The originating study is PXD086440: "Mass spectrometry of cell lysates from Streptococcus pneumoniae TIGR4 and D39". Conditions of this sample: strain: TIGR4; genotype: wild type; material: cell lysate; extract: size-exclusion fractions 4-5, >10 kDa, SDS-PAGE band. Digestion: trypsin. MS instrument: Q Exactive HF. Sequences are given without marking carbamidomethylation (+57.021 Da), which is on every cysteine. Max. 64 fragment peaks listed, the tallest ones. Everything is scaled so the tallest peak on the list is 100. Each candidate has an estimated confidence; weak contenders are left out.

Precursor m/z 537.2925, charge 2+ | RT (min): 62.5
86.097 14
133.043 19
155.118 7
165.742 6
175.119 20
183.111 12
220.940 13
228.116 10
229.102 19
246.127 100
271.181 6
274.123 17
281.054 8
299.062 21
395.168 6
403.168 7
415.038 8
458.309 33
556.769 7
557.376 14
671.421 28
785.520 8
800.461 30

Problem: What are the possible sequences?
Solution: {"CLENVGLLR": "99%"}

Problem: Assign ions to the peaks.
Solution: 175.119 (y1); 458.309 (y4); 557.376 (y5); 671.421 (y6); 800.461 (y7); 274.123 (b2); 403.168 (b3); 271.181 (y2-NH3); 133.043 (a1); 246.127 (a2); 86.097 (imm. L/I)

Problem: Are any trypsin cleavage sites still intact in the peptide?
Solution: It has none.

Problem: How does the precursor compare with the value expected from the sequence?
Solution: Expected m/z 537.2922; deviation +0.5 ppm.

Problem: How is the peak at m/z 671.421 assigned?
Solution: The ion observed at m/z 671.421 is y6. It represents the last 6 residues (NVGLLR), charge 1+.